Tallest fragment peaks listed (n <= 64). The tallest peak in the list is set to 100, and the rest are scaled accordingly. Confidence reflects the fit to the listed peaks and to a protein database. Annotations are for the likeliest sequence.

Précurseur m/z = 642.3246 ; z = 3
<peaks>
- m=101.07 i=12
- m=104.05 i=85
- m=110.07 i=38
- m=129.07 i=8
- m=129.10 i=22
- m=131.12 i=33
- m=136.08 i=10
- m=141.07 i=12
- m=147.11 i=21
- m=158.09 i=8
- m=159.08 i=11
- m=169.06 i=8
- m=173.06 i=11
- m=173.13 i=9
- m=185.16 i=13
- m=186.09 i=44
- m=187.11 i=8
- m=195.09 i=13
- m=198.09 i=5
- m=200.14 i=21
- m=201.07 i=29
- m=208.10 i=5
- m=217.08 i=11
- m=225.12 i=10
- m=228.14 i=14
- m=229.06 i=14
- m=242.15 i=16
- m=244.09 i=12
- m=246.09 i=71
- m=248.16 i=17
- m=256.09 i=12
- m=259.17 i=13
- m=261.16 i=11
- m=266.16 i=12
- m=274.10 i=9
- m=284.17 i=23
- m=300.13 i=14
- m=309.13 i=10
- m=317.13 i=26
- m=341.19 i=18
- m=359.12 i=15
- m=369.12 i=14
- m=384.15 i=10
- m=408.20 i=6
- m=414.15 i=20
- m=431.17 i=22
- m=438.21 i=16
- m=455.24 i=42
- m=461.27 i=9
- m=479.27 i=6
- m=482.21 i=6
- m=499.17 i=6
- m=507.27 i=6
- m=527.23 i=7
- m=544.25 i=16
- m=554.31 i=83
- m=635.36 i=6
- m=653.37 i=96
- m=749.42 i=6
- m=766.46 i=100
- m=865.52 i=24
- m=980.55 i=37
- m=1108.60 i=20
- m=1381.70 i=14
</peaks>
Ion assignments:
y7+ 766.46
y6+ 653.37
immonium M 104.05
y5+ 554.31
b2+ 246.09
NA internal 186.09
y4+ 455.24
immonium H 110.07
y9+ 980.55
b3+ 317.13
y8+ 865.52
y2+ 284.17
b4+ 431.17
y1-H2O+ 129.10
y1+ 147.11
NI-CO internal 200.14
b4-NH3+ 414.15
y11+ 1108.60
y3+ 341.19
y4-NH3+ 438.21
b5+ 544.25
DGAD internal 359.12
b2-NH3+ 229.06
NAN internal 300.13
y14+ 1381.70
NI internal 228.14
GH internal 195.09
GT-H2O internal 141.07
GTD-H2O internal 256.09
GA-CO internal 101.07
DGA internal 244.09
y2-H2O+ 266.16
DG internal 173.06
GT internal 159.08
TD internal 217.08
NGH internal 309.13
GTD internal 274.10
GA internal 129.07
NA-CO internal 158.09
b5-NH3+ 527.23
VNGH internal 408.20
y7-NH3+ 749.42
Best candidate: MNANIGTDGADVLVVNGHK - very strong, 99%
Chemical formula: C80H133N25O28S
Error: +2.4 ppm
Share of listed intensity explained: 81%
Bond coverage: 14 of 18
Observed mass: 1923.952 Da

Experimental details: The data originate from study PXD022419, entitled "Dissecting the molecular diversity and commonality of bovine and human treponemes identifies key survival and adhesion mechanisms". The sample: organism: Treponema pedis; material: cell pellet. The protease used was trypsin. Acquisition was done on Q Exactive.